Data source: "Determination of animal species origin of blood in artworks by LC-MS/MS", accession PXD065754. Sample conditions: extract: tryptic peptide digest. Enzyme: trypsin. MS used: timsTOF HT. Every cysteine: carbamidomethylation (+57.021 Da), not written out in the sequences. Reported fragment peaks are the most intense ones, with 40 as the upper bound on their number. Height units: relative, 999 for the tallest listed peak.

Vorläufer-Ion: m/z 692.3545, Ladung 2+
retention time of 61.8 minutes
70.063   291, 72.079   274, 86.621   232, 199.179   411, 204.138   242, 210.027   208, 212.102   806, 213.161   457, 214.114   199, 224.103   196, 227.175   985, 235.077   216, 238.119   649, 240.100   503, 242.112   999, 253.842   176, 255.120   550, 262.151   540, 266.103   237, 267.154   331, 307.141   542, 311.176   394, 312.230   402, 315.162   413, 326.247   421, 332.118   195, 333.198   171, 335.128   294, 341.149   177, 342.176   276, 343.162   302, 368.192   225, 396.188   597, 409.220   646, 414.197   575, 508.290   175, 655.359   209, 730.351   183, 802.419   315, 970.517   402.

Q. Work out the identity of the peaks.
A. {"y2 +SR": 262.151, "y3 +F": 409.220, "y4 +V": 508.290, "y5 +F": 655.359, "y6 +F": 802.419, "y8 +PA": 970.517, "b5": 414.197, "b3-H2O": 212.102, "b5-H2O": 396.188, "GPS-H2O internal": 224.103, "GPS internal": 242.112, "TGPS internal": 343.162, "imm P": 70.063, "imm V": 72.079}

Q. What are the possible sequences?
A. {"ATGPSPAFFVFSR": "confident, 99%"}